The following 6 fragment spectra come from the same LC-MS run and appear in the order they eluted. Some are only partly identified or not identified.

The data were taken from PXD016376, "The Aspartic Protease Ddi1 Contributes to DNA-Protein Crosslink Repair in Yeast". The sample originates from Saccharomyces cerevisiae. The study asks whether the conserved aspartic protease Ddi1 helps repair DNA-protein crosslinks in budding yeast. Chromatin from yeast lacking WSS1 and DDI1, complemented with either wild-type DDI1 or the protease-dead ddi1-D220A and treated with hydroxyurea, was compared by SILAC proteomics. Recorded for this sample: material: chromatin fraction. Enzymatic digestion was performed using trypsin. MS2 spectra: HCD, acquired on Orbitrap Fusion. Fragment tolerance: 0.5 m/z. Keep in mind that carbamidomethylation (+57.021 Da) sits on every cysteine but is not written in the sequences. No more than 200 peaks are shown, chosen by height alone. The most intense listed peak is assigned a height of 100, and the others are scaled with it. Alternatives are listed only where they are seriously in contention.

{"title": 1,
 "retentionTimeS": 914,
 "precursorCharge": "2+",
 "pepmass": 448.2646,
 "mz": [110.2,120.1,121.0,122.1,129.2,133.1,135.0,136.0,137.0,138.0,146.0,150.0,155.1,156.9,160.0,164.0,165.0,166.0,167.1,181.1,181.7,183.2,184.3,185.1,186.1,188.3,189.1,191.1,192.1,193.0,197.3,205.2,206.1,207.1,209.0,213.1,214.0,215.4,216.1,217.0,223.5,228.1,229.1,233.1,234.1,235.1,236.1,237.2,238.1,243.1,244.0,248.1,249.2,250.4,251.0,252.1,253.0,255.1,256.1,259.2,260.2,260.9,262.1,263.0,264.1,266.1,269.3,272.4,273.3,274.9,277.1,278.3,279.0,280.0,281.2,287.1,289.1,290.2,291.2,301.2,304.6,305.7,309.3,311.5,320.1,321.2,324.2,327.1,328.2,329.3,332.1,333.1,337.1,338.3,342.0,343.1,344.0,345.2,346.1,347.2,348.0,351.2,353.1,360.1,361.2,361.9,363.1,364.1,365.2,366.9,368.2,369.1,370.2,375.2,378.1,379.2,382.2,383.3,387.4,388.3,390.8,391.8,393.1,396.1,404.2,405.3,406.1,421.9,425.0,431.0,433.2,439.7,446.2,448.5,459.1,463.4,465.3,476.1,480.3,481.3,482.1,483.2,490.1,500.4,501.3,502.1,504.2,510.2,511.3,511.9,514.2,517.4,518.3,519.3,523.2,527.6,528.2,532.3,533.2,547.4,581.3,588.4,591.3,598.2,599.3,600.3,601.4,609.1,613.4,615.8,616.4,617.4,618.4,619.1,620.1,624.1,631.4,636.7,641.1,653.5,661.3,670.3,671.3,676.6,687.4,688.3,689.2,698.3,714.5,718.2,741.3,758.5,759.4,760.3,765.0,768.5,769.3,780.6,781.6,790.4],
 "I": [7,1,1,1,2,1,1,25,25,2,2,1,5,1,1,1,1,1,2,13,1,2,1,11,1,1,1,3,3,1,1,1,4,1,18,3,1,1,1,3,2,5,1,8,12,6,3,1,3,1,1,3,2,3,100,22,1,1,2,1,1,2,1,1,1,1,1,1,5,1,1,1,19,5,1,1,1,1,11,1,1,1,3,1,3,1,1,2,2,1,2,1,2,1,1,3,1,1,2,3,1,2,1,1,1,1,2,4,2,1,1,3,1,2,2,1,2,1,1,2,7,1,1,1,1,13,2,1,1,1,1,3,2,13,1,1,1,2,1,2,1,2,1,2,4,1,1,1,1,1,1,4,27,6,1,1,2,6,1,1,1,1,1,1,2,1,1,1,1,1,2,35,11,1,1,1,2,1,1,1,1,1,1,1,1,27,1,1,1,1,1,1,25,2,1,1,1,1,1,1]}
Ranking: {"DYVLNK(+8)K(+8)": "confident"}
Fragment ions:
imm Y: 136.0
y1-H2O: 137.0
y1: 155.1
a2: 251.0
b2-H2O: 260.9
y2-H2O: 273.3
b2: 279.0
y2: 291.2
b3: 378.1
b3 isotope: 379.2
y3-NH3: 388.3
y3: 405.3
y3 isotope: 406.1
y4-NH3: 501.3
y4-NH3 isotope: 502.1
y4: 518.3
y4 isotope: 519.3
y5: 617.4
y5 isotope: 618.4

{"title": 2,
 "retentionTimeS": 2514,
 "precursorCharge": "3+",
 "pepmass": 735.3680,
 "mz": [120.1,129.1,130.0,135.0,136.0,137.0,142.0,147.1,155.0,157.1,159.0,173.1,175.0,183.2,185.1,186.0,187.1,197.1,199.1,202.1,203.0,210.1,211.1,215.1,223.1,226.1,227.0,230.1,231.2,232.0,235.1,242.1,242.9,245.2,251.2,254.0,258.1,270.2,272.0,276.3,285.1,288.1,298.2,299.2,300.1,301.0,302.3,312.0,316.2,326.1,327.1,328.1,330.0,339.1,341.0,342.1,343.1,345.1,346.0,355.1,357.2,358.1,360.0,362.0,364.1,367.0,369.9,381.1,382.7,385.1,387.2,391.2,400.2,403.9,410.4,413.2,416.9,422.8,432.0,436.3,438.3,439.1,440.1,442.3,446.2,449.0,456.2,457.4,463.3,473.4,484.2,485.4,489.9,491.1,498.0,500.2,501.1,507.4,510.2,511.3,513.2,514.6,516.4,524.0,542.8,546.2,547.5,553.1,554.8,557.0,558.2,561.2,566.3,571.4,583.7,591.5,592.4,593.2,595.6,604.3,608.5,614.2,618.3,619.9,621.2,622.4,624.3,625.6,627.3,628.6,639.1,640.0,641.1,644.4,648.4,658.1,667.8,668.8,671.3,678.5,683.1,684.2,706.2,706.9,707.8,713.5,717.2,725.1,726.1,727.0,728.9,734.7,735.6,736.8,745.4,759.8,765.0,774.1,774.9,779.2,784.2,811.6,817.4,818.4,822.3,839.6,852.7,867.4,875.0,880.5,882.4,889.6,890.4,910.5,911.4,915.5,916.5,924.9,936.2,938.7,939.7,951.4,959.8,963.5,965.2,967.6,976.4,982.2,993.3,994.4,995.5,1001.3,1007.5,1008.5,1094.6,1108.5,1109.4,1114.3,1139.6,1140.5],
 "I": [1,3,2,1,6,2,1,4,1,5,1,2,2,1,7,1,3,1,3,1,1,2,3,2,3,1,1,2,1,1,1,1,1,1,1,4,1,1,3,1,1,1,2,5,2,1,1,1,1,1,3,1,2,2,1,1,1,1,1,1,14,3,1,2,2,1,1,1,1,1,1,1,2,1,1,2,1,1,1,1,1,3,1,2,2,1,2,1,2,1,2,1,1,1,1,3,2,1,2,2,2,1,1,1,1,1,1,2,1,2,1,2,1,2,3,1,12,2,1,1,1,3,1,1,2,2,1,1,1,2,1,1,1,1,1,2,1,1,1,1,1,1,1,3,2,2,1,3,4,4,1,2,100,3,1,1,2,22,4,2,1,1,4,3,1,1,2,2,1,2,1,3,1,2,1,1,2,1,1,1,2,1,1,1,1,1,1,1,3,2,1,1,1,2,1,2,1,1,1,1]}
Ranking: {"SPSIDASPPEN(deam)NSSHNIVPIK": "doubtful", "SPSIDASPPENNSSHN(deam)IVPIK": "doubtful", "SPSIDASPPENN(deam)SSHNIVPIK": "doubtful"}
Too few site-determining ions to place the modification firmly.
Fragment ions, taking the likeliest candidate:
y1-H2O: 129.1
y1: 147.1
a2: 157.1
b2: 185.1
b3: 272.0
y3: 357.2
y3 isotope: 358.1
y4: 456.2
b5: 500.2
b6: 571.4
y14^2: 774.1
y15^2: 817.4
y8-H2O: 889.6
y8-H2O isotope: 890.4
y17^2: 910.5

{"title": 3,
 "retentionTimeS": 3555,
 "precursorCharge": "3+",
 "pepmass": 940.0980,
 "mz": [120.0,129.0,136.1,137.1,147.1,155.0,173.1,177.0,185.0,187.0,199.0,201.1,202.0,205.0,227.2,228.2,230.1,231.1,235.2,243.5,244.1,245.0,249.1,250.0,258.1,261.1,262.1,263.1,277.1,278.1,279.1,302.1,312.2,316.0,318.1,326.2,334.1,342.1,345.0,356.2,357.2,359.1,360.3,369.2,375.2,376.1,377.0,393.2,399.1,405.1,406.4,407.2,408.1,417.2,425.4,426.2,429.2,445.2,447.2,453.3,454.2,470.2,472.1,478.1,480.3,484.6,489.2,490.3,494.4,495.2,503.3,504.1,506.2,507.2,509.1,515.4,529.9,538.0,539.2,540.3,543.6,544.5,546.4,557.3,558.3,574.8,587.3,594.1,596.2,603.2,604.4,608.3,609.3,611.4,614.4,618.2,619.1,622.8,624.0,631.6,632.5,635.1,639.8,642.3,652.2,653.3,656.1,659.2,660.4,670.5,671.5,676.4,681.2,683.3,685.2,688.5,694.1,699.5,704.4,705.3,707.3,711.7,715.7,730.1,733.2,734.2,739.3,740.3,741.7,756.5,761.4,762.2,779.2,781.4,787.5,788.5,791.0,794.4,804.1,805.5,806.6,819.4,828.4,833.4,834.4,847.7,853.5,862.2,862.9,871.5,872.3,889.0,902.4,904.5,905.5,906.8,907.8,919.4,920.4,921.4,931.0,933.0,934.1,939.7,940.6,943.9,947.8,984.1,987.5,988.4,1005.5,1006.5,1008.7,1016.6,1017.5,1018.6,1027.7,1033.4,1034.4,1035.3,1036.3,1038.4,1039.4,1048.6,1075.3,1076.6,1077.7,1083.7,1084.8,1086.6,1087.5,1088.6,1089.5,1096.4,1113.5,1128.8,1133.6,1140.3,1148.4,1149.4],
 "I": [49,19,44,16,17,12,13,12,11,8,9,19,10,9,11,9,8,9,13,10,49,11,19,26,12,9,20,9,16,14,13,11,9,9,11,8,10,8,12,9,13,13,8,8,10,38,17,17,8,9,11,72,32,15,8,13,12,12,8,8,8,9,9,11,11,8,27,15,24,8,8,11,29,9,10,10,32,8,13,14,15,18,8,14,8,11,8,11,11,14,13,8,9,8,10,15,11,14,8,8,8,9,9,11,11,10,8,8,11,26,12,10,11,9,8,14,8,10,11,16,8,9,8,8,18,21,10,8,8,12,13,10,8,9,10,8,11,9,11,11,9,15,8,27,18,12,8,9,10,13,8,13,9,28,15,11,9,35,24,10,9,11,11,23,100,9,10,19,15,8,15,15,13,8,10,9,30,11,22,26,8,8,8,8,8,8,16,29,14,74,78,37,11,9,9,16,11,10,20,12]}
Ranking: {"KVESILYATAEGFEMNDGEDELNDK selected as M+1": "confident"}
Fragment ions:
imm F: 120.0
imm Y: 136.1
y1: 147.1
y2: 262.1
b3: 357.2
y3: 376.1
b4-H2O: 426.2
y4: 489.2
b5: 557.3
y5: 618.2
y6: 733.2
b7: 833.4
b7 isotope: 834.4
y15^2: 871.5
b8: 904.5
b8 isotope: 905.5
y8: 919.4
y8 isotope: 920.4
b9-H2O: 987.5
b9-H2O isotope: 988.4
b9: 1005.5
y9: 1034.4
b10: 1076.6
y10: 1148.4
y10 isotope: 1149.4

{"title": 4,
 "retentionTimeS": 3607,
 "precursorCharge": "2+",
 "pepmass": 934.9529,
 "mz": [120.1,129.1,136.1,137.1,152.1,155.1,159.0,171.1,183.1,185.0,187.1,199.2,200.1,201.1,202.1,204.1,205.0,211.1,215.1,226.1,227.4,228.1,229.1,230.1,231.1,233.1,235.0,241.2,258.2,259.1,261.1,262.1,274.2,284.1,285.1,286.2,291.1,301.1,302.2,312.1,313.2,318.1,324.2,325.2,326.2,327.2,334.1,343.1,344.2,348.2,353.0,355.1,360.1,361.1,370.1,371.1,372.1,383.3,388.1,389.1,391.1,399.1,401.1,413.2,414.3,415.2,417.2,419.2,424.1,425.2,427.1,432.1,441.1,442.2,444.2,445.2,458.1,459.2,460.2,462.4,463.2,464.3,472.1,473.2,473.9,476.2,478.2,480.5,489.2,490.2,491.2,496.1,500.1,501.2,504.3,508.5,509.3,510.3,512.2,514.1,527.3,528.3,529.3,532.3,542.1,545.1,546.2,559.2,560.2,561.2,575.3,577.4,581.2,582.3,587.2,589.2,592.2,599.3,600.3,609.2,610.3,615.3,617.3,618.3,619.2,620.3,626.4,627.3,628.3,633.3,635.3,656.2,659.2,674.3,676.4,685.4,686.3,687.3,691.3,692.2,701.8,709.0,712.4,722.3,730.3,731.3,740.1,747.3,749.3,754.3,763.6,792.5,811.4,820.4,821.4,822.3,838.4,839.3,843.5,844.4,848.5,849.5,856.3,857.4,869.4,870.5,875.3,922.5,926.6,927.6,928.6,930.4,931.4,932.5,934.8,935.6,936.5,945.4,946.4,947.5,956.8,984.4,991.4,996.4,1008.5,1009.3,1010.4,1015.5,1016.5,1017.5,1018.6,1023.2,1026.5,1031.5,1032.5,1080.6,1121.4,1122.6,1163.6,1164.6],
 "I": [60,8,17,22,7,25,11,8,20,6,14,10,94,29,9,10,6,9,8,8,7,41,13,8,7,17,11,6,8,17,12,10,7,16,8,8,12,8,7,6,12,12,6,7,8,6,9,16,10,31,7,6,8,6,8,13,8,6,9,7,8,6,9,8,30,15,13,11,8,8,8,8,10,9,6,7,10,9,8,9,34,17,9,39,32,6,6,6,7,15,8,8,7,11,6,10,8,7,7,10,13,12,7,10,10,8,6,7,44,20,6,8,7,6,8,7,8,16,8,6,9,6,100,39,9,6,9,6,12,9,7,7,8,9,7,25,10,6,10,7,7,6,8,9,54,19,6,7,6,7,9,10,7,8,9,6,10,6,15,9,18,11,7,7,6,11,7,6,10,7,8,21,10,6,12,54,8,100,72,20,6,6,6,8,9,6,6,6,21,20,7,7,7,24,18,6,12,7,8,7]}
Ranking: {"VGFGESNFTSIIGPN(deam)GSGK": "confident"}
Fragment ions:
imm F: 120.1
a2 or y1-H2O: 129.1
y2-NH3: 187.1
y2: 204.1
b3-H2O: 286.2
y3: 291.1
b4-H2O: 343.1
y4: 348.2
y5: 463.2
b5-H2O: 472.1
b5: 490.2
b6-H2O: 559.2
y6: 560.2
y6 isotope: 561.2
y7: 617.3
y7 isotope: 618.3
b7-NH3: 674.3
b7: 691.3
y8: 730.3
y8 isotope: 731.3
b8-NH3: 821.4
b8-NH3 isotope: 822.3
b8: 838.4
b8 isotope: 839.3
y9: 843.5
y9 isotope: 844.4
y10: 930.4
y10 isotope: 931.4
b10: 1026.5
y11: 1031.5
y11 isotope: 1032.5

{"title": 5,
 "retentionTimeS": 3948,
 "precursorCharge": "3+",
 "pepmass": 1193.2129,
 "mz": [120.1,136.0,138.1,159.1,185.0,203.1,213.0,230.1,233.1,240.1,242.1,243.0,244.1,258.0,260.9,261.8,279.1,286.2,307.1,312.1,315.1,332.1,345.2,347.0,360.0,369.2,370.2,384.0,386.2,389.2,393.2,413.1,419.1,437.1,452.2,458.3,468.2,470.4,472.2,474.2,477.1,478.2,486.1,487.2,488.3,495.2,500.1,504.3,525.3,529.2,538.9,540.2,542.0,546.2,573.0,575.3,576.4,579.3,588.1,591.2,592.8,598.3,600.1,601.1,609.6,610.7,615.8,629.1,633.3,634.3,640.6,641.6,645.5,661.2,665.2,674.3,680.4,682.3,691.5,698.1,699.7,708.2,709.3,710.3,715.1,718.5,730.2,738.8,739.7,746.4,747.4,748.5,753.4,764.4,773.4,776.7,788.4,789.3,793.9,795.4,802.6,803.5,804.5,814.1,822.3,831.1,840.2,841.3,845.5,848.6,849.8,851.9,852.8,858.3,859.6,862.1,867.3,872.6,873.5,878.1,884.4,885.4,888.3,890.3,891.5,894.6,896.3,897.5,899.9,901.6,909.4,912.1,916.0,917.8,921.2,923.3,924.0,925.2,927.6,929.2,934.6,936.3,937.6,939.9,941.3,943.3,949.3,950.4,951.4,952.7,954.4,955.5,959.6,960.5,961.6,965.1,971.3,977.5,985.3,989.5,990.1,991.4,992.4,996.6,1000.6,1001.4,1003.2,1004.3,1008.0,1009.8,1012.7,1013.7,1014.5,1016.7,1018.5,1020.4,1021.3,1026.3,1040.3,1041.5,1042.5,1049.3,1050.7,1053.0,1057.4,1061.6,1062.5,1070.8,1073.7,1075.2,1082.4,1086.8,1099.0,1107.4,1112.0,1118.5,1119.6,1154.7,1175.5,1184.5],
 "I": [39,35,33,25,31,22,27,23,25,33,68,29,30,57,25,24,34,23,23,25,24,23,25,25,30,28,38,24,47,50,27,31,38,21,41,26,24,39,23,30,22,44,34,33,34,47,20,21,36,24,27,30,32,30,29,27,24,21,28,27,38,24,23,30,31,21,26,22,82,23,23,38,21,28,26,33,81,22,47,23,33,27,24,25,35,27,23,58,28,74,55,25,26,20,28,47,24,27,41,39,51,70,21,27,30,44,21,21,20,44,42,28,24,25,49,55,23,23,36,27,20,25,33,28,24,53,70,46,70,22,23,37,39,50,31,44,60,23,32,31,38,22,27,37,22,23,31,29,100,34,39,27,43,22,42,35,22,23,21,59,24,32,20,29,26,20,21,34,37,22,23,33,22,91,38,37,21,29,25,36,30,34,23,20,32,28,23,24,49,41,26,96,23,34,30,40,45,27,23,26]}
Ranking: {"RPDTYIGSVETQEQLQWIYDEETDCMIEK selected as M+1": "confident"}
Fragment ions:
imm Y: 136.0
imm W: 159.1
b3: 369.2
y3: 389.2
b5: 633.3
b5 isotope: 634.3
y5: 680.4
b6: 746.4
y6: 795.4
b15^2: 859.6
y7: 896.3
b9: 989.5
b17^2: 1016.7
b10: 1118.5
b19^2: 1154.7

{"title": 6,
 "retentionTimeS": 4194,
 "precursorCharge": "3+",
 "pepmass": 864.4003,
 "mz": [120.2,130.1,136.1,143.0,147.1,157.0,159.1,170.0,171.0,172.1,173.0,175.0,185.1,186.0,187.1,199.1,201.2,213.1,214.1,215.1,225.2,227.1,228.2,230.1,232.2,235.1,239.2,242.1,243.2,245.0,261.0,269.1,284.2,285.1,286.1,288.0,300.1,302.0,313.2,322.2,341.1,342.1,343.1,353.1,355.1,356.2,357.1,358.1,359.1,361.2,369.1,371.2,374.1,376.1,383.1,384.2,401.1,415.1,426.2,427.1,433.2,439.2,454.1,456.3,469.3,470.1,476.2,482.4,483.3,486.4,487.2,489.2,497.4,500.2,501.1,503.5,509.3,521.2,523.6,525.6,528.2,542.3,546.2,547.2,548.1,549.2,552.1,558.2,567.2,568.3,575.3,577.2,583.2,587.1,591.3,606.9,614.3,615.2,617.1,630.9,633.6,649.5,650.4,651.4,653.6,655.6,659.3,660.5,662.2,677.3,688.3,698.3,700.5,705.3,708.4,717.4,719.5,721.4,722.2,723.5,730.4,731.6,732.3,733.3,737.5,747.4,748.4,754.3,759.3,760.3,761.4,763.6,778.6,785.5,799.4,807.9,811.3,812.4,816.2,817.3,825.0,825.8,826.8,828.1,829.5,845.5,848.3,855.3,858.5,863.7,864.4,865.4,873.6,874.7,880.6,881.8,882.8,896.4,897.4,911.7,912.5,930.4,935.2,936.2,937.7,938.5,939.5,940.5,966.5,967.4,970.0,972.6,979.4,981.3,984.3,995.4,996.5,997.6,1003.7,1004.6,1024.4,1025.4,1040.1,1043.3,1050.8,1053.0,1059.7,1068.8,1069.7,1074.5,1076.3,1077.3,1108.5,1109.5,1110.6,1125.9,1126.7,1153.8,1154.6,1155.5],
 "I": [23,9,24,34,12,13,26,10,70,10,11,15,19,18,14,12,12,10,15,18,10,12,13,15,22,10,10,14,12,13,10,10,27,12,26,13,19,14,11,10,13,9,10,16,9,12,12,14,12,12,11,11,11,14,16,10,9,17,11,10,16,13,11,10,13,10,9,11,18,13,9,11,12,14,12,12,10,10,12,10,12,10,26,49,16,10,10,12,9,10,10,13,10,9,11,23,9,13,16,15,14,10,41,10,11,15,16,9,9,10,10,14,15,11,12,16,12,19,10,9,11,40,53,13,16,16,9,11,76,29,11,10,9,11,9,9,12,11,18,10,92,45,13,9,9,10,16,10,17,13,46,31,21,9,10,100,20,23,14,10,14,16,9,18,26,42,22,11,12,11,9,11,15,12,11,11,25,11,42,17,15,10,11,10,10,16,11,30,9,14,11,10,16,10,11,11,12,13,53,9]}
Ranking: {"VAIGDEMILWYSGMQHPDWEGR selected as M+1": "confident"}
Fragment ions:
imm Y: 136.1
a2: 143.0
imm W: 159.1
b2: 171.0
y1: 175.0
y2: 232.2
b3: 284.2
b4: 341.1
y3: 361.2
y4: 547.2
y4 isotope: 548.1
y11^2: 650.4
y5: 662.2
y12^2: 731.6
y6: 759.3
y6 isotope: 760.3
y13^2: 825.0
y14^2: 881.8
y7: 896.4
y7 isotope: 897.4
y16^2: 1003.7
y8: 1024.4
y8 isotope: 1025.4